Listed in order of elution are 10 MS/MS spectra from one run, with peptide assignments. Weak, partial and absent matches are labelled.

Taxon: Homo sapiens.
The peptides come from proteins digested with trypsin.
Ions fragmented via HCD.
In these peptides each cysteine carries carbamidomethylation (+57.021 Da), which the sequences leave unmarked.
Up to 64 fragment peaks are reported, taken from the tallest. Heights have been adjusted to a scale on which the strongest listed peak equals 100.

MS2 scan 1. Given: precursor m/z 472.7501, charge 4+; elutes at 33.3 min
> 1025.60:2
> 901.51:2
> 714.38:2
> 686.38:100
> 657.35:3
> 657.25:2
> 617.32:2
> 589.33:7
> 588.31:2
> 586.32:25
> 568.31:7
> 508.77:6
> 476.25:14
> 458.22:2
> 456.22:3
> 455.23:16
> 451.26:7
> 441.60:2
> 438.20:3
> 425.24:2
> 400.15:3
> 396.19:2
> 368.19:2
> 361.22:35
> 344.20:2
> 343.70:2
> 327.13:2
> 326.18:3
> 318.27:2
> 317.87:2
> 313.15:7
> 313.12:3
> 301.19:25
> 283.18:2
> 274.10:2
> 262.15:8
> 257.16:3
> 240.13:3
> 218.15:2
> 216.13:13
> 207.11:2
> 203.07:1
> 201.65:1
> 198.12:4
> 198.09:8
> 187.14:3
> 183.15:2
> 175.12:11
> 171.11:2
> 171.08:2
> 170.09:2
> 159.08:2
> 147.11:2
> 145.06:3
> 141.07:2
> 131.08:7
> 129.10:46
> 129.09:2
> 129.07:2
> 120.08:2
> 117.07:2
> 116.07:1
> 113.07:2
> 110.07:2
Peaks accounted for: 175.12: y1; 262.15: y2; 361.22: y3; 476.25: y4; 589.33: y5; 686.38: y6; 343.70: y6^2+; 901.51: y8; 451.26: y8^2+; 508.77: y9^2+; 257.16: b2; 586.32: b5; 657.35: b6; 714.38: b7; 344.20: y3-NH3; 240.13: b2-NH3; 120.08: b2-H2O^2+; 368.19: b3-H2O; 455.23: b4-H2O; 568.31: b5-H2O; 117.07: internal GS-CO; 129.07: internal AG; 131.08: internal SA-CO; 141.07: internal SA-H2O; 145.06: internal GS; 159.08: internal SA; 198.12: internal SK-H2O; 203.07: internal DS; 216.13: internal SK; 274.10: internal SAD; 425.24: internal PIDV; 458.22: internal QQ[Deamidated]SI
Match: KQQ[Deamidated]SIAGSADSKPIDVSR
ID confidence: 95%
Could also be: KQ[Deamidated]QSIAGSADSKPIDVSR (prob. 5%)
Precursor error: +0.8 ppm
Intensity explained: 68%

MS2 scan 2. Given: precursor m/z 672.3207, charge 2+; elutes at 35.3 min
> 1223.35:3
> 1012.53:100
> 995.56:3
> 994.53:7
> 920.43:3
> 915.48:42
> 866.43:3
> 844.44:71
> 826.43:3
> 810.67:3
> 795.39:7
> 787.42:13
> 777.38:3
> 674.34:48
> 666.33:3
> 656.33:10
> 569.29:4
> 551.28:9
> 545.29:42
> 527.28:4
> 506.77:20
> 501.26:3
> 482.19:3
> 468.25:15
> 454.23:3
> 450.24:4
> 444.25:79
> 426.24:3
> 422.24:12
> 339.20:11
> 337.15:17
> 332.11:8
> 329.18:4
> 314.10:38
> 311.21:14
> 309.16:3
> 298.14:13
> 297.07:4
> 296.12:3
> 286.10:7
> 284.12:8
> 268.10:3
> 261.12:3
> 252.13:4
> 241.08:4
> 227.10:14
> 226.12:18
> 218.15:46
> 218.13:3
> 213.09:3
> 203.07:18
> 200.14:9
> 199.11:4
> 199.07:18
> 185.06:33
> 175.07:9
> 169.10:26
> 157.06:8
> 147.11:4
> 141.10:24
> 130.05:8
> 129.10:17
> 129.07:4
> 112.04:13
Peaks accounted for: 147.11: y1; 218.15: y2; 444.25: y4; 545.29: y5; 674.34: y6; 787.42: y7; 844.44: y8; 915.48: y9; 1012.53: y10; 506.77: y10^2+; 203.07: b2; 332.11: b3; 129.10: y1-H2O; 200.14: y2-H2O; 329.18: y3-H2O; 426.24: y4-H2O; 527.28: y5-H2O; 656.33: y6-H2O; 826.43: y8-H2O; 994.53: y10-H2O; 185.06: b2-H2O; 314.10: b3-H2O; 482.19: b5-H2O; 175.07: a2; 129.07: internal AG; 141.10: internal PA-CO; 169.10: internal PA; 199.11: internal TP; 226.12: internal PAG; 227.10: internal EP; 298.14: internal EPA; 339.20: internal PAGL; 468.25: internal PAGLE; 569.29: internal PAGLET
Match: N[Deamidated]SEPAGLETPEAK
ID confidence: 99%
Precursor error: +1.2 ppm
Intensity explained: 81%

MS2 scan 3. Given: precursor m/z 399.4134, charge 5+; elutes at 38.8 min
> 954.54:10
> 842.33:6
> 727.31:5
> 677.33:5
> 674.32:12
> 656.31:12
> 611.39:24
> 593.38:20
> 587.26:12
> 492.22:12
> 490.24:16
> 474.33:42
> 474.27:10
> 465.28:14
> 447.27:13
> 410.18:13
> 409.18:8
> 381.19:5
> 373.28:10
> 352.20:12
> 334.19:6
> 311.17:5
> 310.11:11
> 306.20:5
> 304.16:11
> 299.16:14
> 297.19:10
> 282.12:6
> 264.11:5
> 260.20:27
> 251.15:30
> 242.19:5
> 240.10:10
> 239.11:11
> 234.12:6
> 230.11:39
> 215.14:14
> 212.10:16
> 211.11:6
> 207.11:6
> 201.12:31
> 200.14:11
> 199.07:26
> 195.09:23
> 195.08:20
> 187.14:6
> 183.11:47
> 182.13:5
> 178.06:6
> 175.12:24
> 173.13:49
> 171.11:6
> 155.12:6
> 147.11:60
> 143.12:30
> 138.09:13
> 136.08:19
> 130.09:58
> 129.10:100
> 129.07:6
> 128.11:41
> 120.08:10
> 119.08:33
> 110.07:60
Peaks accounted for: 147.11: y1; 260.20: y2; 373.28: y3; 187.14: y3^2+; 474.33: y4; 611.39: y5; 306.20: y5^2+; 201.12: b2; 129.10: y1-H2O; 130.09: y1-NH3; 242.19: y2-H2O; 593.38: y5-H2O; 297.19: y5-H2O^2+; 183.11: b2-H2O; 311.17: b3-H2O; 173.13: a2; 264.11: internal GHS-H2O; 282.12: internal GHS; 310.11: internal DGH; 334.19: internal IHT-H2O; 352.20: internal IHT; 409.18: internal VDGH; 465.28: internal IHTL; 110.07: imm H
Match: VTQVDGHSSKN[Deamidated]DIHTLLK
ID confidence: 90%
Precursor error: +1.5 ppm
Intensity explained: 52%

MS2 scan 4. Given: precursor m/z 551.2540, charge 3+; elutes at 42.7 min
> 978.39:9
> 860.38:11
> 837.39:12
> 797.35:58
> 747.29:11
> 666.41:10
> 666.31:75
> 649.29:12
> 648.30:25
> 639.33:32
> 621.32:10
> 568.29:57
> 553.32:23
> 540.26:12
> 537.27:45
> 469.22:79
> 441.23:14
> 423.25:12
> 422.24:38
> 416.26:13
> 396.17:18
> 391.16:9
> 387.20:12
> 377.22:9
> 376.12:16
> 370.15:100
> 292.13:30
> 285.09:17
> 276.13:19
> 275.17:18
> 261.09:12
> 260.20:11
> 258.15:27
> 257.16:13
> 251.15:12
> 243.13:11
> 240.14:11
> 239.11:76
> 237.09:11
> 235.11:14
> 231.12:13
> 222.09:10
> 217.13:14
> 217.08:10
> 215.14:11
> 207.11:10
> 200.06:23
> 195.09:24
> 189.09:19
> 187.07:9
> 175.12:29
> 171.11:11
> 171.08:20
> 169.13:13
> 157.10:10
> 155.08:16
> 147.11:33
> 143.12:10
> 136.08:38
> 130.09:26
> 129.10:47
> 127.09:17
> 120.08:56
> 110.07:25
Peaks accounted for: 147.11: y1; 275.17: y2; 422.24: y3; 537.27: y4; 666.31: y5; 797.35: y6; 239.11: b2; 370.15: b3; 469.22: b4; 568.29: b5; 639.33: b6; 129.10: y1-H2O; 130.09: y1-NH3; 257.16: y2-H2O; 258.15: y2-NH3; 648.30: y5-H2O; 621.32: b6-H2O; 837.39: b8-H2O; 143.12: internal VA-CO; 171.11: internal VA; 187.07: internal AN[Deamidated]; 189.09: internal N[Deamidated]T-CO; 217.08: internal N[Deamidated]T; 231.12: internal MV; 261.09: internal ME; 276.13: internal FQ; 376.12: internal MED; 391.16: internal DFQ; 110.07: imm H; 120.08: imm F
Match: THMVVAN[Deamidated]TMEDFQK
ID confidence: 99%
Precursor error: +1.2 ppm
Intensity explained: 65%

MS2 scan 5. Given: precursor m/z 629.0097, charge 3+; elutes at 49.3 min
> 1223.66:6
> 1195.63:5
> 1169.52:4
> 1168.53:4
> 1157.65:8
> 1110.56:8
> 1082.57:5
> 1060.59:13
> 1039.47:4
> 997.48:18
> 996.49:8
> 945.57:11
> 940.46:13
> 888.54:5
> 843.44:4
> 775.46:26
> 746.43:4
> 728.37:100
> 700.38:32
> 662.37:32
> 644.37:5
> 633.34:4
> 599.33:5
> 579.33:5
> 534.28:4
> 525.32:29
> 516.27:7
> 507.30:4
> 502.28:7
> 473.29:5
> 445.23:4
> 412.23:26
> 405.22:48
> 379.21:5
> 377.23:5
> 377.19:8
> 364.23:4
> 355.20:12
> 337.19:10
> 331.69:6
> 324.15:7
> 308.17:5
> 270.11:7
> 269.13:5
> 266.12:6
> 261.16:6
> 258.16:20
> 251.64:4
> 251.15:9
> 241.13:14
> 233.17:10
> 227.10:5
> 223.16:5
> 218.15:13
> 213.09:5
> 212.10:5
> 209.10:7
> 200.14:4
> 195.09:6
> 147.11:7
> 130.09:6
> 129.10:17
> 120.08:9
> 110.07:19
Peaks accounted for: 147.11: y1; 218.15: y2; 412.23: y4; 525.32: y5; 662.37: y6; 331.69: y6^2+; 775.46: y7; 888.54: y8; 945.57: y9; 473.29: y9^2+; 1060.59: y10; 1157.65: y11; 579.33: y11^2+; 258.16: b2; 405.22: b3; 502.28: b4; 251.64: b4^2+; 599.33: b5; 728.37: b6; 940.46: b8; 997.48: b9; 1110.56: b10; 129.10: y1-H2O; 130.09: y1-NH3; 200.14: y2-H2O; 241.13: b2-NH3; 377.23: a3; 700.38: a6; 1082.57: a10; 195.09: internal GH; 209.10: internal HA; 213.09: internal PN[Deamidated]; 223.16: internal LH-CO; 227.10: internal PE; 251.15: internal LH; 266.12: internal GHA; 270.11: internal PN[Deamidated]G; 308.17: internal HIG; 324.15: internal PPE; 364.23: internal ILH; 379.21: internal IGHA; 445.23: internal HIGH; 633.34: internal PN[Deamidated]GILH; 110.07: imm H; 120.08: imm F
Match: TRFPPEPN[Deamidated]GILHIGHAK
ID confidence: 99%
Precursor error: +3.5 ppm
Intensity explained: 84%

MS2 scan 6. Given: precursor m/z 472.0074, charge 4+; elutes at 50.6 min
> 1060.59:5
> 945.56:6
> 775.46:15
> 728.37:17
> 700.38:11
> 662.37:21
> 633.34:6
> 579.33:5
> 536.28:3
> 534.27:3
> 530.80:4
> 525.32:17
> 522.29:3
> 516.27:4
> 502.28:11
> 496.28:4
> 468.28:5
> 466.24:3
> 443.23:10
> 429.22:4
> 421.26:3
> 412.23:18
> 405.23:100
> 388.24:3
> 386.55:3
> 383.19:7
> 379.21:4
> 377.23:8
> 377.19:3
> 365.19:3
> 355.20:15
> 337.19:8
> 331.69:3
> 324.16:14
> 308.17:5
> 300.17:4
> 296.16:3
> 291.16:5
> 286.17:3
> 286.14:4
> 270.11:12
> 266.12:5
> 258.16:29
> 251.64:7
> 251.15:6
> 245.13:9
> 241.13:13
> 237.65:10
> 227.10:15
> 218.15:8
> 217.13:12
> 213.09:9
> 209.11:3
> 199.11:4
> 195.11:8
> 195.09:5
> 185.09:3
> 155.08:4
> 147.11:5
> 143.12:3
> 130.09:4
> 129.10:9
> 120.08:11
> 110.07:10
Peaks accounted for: 147.11: y1; 218.15: y2; 412.23: y4; 525.32: y5; 662.37: y6; 331.69: y6^2+; 775.46: y7; 945.56: y9; 1060.59: y10; 530.80: y10^2+; 579.33: y11^2+; 386.55: y11^3+; 258.16: b2; 405.23: b3; 502.28: b4; 251.64: b4^2+; 300.17: b5^2+; 728.37: b6; 129.10: y1-H2O; 130.09: y1-NH3; 522.29: y10-NH3^2+; 241.13: b2-NH3; 377.23: a3; 700.38: a6; 185.09: internal PN[Deamidated]-CO; 195.09: internal GH; 195.11: internal PP; 199.11: internal PE-CO; 213.09: internal PN[Deamidated]; 217.13: internal FP-CO; 227.10: internal PE; 245.13: internal FP; 251.15: internal LH; 266.12: internal GHA; 270.11: internal PN[Deamidated]G; 286.14: internal N[Deamidated]GI; 308.17: internal HIG; 324.16: internal PPE; 379.21: internal IGHA; 383.19: internal PN[Deamidated]GI; 421.26: internal GILH; 496.28: internal PN[Deamidated]GIL; 633.34: internal PN[Deamidated]GILH; 110.07: imm H; 120.08: imm F
Match: TRFPPEPN[Deamidated]GILHIGHAK
ID confidence: 99%
Precursor error: -0.1 ppm
Intensity explained: 84%

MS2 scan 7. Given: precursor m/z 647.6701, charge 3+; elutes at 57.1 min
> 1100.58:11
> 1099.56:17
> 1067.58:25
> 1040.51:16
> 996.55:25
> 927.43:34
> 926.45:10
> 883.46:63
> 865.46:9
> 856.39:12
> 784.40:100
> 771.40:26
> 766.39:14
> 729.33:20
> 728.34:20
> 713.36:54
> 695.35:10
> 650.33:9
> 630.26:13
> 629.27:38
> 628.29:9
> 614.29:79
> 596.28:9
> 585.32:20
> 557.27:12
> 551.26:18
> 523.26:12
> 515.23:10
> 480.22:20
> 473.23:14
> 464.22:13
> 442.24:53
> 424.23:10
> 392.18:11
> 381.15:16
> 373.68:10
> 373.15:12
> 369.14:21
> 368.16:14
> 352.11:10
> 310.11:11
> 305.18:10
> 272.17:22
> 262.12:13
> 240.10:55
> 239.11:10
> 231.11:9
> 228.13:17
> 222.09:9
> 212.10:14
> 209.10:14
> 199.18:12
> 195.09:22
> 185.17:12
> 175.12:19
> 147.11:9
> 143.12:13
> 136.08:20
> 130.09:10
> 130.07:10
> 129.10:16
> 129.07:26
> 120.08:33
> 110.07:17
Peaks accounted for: 147.11: y1; 305.18: y3; 442.24: y4; 557.27: y5; 614.29: y6; 713.36: y7; 784.40: y8; 883.46: y9; 996.55: y10; 1067.58: y11; 129.10: y1-H2O; 130.09: y1-NH3; 424.23: y4-H2O; 596.28: y6-H2O; 695.35: y7-H2O; 766.39: y8-H2O; 865.46: y9-H2O; 239.11: b2-H2O; 240.10: b2-NH3; 368.16: b3-NH3; 515.23: b4-NH3; 628.29: b5-H2O; 629.27: b5-NH3; 728.34: b6-NH3; 856.39: b7-NH3; 926.45: b8-H2O; 927.43: b8-NH3; 1040.51: b9-NH3; 209.10: internal HA; 228.13: internal VQ; 262.12: internal FN; 310.11: internal GDH; 381.15: internal GDHA; 110.07: imm H; 120.08: imm F
Match: QQQFNVQALVAVGDHASK as its M+1 isotope
ID confidence: 60%
Could also be: QQQ[Deamidated]FNVQALVAVGDHASK (prob. 25%); something unlisted (prob. 15%)

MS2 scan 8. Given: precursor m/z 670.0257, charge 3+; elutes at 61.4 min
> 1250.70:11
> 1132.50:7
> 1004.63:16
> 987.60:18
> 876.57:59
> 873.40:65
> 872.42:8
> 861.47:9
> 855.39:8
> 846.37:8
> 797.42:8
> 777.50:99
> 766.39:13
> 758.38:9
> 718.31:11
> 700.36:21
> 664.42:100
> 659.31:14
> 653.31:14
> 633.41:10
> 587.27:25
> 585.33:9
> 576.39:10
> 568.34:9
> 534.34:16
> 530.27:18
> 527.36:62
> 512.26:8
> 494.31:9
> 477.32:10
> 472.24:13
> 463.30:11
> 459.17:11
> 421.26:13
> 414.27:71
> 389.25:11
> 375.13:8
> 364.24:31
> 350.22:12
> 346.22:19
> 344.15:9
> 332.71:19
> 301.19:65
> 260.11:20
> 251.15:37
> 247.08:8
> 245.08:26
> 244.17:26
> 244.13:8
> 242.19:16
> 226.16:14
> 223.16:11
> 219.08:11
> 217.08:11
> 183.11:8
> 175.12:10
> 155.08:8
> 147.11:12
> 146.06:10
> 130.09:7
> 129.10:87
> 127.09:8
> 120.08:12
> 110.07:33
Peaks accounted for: 147.11: y1; 244.17: y2; 301.19: y3; 414.27: y4; 527.36: y5; 664.42: y6; 332.71: y6^2+; 777.50: y7; 389.25: y7^2+; 876.57: y8; 1004.63: y9; 568.34: y10^2+; 1250.70: y11; 129.10: y1-H2O; 130.09: y1-NH3; 226.16: y2-H2O; 987.60: y9-NH3; 494.31: y9-NH3^2+; 127.09: internal GP-CO; 155.08: internal GP; 219.08: internal DM-CO; 223.16: internal LH-CO; 242.19: internal IK; 247.08: internal DM; 251.15: internal LH; 260.11: internal MQ; 344.15: internal EVD; 350.22: internal VLH; 364.24: internal LHL; 375.13: internal DMQ; 421.26: internal HLLG; 463.30: internal VLHL; 477.32: internal LHLL; 110.07: imm H
Match: [Carbamyl]-MIKNEVDMQVLHLLGPK
ID confidence: 90%
Precursor error: -4.6 ppm
Intensity explained: 69%

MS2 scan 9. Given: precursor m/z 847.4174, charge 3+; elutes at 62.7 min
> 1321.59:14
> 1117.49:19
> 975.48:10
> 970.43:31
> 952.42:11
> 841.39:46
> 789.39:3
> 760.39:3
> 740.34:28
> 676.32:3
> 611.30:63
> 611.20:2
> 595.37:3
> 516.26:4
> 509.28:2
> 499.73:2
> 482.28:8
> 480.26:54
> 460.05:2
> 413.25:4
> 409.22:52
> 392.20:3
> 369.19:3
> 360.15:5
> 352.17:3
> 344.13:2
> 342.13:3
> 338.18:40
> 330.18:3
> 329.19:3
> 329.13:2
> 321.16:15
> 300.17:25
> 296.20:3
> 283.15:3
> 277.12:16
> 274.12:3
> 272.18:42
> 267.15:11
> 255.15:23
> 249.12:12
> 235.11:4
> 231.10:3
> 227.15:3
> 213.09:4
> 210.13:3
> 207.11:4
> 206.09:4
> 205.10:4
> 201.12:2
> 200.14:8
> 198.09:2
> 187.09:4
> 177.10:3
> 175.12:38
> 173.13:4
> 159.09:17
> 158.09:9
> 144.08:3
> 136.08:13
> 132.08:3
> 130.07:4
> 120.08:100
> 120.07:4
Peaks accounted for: 175.12: y1; 338.18: y2; 409.22: y3; 480.26: y4; 611.30: y5; 740.34: y6; 841.39: y7; 970.43: y8; 1321.59: y11; 300.17: b2; 413.25: b3; 158.09: y1-NH3; 321.16: y2-NH3; 392.20: y3-NH3; 952.42: y8-H2O; 482.28: b4-H2O; 760.39: b6-H2O; 975.48: b8-H2O; 272.18: a2; 173.13: internal LS-CO; 177.10: internal GF-CO; 201.12: internal LS; 205.10: internal GF; 207.11: internal SF-CO; 213.09: internal ET-H2O; 231.10: internal ET; 235.11: internal SF; 249.12: internal FE-CO; 274.12: internal MAA; 277.12: internal FE; 352.17: internal GFF; 120.08: imm F; 136.08: imm Y; 159.09: imm W
Match: WILSFMQSLIGFFETEMAAYR
ID confidence: 99%
Precursor error: +0.9 ppm
Intensity explained: 83%

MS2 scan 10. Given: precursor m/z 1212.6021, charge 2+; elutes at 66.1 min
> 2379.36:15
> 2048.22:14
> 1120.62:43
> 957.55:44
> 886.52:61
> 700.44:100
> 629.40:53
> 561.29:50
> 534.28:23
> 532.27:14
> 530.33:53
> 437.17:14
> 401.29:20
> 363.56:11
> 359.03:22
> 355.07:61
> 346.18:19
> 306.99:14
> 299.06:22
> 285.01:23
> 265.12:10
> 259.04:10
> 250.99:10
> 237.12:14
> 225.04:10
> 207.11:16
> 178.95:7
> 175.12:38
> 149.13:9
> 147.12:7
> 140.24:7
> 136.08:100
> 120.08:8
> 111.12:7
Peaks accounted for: 175.12: y1; 401.29: y3; 530.33: y4; 629.40: y5; 700.44: y6; 886.52: y7; 957.55: y8; 1120.62: y9; 346.18: b3-H2O; 237.12: internal TY-CO; 265.12: internal TY; 437.17: internal YASD; 120.08: imm F; 136.08: imm Y
Match: VTYASDYFDQLYAWAVELIR as its M+1 isotope
ID confidence: 90%
Intensity explained: 62%